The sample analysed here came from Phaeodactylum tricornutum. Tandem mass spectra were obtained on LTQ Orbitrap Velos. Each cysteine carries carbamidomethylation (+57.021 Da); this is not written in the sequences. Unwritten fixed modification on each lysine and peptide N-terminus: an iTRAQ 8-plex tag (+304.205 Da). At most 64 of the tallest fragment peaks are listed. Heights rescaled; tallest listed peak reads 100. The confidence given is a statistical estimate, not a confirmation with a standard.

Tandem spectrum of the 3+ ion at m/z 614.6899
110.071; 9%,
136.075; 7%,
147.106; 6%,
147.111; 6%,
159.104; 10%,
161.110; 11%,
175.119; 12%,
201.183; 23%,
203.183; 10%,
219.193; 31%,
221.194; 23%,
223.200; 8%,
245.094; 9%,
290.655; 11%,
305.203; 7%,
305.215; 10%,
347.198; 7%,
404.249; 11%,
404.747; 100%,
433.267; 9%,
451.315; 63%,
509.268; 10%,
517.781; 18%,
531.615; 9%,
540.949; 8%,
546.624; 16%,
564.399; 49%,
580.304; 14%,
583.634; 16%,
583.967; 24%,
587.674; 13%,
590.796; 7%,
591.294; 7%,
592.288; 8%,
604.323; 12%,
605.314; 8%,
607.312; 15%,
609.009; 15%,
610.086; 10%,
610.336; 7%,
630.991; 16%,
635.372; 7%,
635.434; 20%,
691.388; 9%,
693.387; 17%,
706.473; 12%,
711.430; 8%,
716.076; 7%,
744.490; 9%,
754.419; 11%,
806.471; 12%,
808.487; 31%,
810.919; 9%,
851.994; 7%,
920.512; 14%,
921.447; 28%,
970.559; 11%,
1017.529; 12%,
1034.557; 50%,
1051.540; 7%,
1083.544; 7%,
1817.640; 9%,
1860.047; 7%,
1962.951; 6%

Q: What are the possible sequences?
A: QM[Oxidation]ILNNPM[Oxidation]LK
Estimated probability: 98%

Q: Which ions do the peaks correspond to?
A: 245.094 -> internal PM[Oxidation], 305.215 -> whole tag, 404.747 -> y4++, 433.267 -> b1, 451.315 -> y1, 564.399 -> y2, 580.304 -> b2, 609.009 -> parent-NH3+++, 693.387 -> b3, 711.430 -> y3, 744.490 -> y4-CH4SO, 806.471 -> b4, 808.487 -> y4, 920.512 -> b5, 970.559 -> b6-CH4SO, 1017.529 -> b6-NH3, 1034.557 -> b6

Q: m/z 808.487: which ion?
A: The ion y4 accounts for m/z 808.487: the last 4 residues (PMLK), charge 1+.